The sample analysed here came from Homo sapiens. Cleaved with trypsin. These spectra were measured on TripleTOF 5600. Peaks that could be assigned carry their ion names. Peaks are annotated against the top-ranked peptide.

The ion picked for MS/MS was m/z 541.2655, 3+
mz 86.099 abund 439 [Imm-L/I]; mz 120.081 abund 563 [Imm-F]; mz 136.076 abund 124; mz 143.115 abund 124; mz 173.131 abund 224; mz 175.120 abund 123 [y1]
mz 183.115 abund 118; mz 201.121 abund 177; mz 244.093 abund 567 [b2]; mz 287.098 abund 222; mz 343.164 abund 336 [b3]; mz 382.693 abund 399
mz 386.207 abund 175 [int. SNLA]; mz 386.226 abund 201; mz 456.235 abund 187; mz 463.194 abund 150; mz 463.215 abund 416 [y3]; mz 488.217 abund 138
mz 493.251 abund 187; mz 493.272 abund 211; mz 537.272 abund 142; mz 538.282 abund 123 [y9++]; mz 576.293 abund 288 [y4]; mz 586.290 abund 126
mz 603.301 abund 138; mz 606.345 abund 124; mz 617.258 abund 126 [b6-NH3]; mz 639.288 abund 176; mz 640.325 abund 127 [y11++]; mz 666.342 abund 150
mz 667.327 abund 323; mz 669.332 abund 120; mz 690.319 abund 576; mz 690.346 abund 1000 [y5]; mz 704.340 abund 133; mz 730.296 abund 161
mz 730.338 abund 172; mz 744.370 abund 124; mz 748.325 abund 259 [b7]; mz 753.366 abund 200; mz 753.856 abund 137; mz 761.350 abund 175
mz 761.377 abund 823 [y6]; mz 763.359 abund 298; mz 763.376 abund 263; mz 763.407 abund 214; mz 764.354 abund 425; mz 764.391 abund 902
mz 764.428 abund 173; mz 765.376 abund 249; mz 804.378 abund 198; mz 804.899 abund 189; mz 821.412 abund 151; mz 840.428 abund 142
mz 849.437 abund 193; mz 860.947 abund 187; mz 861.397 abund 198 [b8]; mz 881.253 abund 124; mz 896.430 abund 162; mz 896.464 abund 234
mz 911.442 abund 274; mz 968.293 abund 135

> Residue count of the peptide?
Peptide length = 14 residues.

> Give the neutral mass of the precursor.
1620.775 Da, obtained as 3 × (m/z − 1.00728).

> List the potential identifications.
DQVFGSNLANLC[+57.0215]QR (confident)

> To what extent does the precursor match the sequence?
The error is +4.2 ppm relative to the theoretical m/z of 541.2632.